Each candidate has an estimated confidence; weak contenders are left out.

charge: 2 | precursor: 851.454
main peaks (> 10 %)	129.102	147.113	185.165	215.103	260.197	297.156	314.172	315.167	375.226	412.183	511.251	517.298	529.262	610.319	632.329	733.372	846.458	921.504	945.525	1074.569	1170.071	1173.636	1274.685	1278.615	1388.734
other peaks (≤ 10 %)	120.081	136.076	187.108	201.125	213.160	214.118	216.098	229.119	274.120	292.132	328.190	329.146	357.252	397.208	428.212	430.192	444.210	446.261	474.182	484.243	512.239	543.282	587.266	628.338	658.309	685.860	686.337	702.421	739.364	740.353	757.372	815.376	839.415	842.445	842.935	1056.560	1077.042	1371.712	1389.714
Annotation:
* 147.113 = y1
* 260.197 = y2
* 375.226 = y3
* 446.261 = y4
* 517.298 = y5
* 632.329 = y6
* 733.372 = y7
* 846.458 = y8
* 945.525 = y9
* 1074.569 = y10
* 1173.636 = y11
* 1274.685 = y12
* 1388.734 = y13
* 215.103 = b2
* 314.172 = b3
* 428.212 = b4
* 529.262 = b5
* 757.372 = b7
* 129.102 = y1-H2O
* 1056.560 = y10-H2O
* 1371.712 = y13-NH3
* 685.860 = y13-H2O++
* 511.251 = b5-H2O
* 512.239 = b5-NH3
* 610.319 = b6-H2O
* 739.364 = b7-H2O
* 740.353 = b7-NH3
* 839.415 = b8-NH3
* 187.108 = a2
* 842.445 = parent-H2O++
* 842.935 = parent-NH3++
* 185.165 = internal VL-CO
* 201.125 = internal TV
* 213.160 = internal VL
* 214.118 = internal VN
* 216.098 = internal NT
* 229.119 = internal VE
* 297.156 = internal VNT-H2O
* 315.167 = internal VNT
* 329.146 = internal DVN
* 430.192 = internal DVNT
* 444.210 = internal NTVE
Proposed peptides: {"VDVNTVEVLTDAADIK": "99%"}
PTMs: none
Formula: C73H124N18O28
Theoretical neutral mass: 1700.8832 Da
Backbone bonds with an ion: 14 of 15
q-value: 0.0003
Protein: Cytochrome c class I (Celly_2052, F0RE99)
Position in protein: 181-196
Residues whose order the peaks leave open: V1-D2

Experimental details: The study covers Cellulophaga lytica and Pseudosulfitobacter pseudonitzschiae. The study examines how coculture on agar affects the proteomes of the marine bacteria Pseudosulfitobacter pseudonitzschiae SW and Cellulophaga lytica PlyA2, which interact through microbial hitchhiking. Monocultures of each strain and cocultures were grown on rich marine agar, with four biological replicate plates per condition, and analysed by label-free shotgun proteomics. Sample conditions: material: cells from agar colonies; medium: RMAR agar (1.2% agar). Protease for the digest: trypsin. Instrument: Orbitrap Exploris 480, HCD.